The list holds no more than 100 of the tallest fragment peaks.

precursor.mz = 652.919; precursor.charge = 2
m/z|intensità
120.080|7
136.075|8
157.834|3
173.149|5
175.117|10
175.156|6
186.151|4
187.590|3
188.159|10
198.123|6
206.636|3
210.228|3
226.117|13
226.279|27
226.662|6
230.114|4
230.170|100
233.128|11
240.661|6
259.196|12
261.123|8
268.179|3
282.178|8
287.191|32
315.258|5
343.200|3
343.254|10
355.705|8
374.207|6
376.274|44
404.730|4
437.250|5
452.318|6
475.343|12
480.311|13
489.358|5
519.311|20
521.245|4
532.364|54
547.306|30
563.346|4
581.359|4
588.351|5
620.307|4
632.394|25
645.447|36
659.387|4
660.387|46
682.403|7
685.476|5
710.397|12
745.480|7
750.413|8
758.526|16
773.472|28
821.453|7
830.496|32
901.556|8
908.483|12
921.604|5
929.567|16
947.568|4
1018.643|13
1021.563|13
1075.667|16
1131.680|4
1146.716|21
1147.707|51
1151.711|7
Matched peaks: {"376.274": "y1 +K[+229.1629]", "475.343": "y2 +V", "532.364": "y3 +G", "645.447": "y4 +L", "758.526": "y5 +L", "921.604": "y6 +Y", "1018.643": "y7 +P", "287.191": "b1 +[+229.1629]-G", "547.306": "b3 +PY", "660.387": "b4 +L", "773.472": "b5 +L", "830.496": "b6 +G", "929.567": "b7 +V", "259.196": "a1", "519.311": "a3", "632.394": "a4", "745.480": "a5", "233.128": "internal-PY-CO", "261.123": "internal-PY", "374.207": "internal-PYL", "136.075": "imm Y", "230.170": "cleaved tag"}
Peptide call: [+229.1629]-GPYLLGVK[+229.1629] (high)
Modifications: a TMT 6/10/11-plex tag on the N-terminus and a TMT 6/10/11-plex tag on K8 | Elemental formula: C57[13C]8H107N11[15N]2O14 | Bonds covered: 7 of 7 | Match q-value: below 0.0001 | Protein: Iron-responsive element-binding protein 2 (IREB2, P48200) | Residues: 861-868 | Protein's organism: Homo sapiens

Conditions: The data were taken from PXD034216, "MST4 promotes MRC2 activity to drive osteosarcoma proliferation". Sample species: Homo sapiens. Sample conditions: strain: SaOS-2; material: osteosarcoma cells; tmt mix: MST4 overexpression and empty vector control, three replicates each. Protein cleavage by trypsin. Instrument: Orbitrap Fusion, HCD.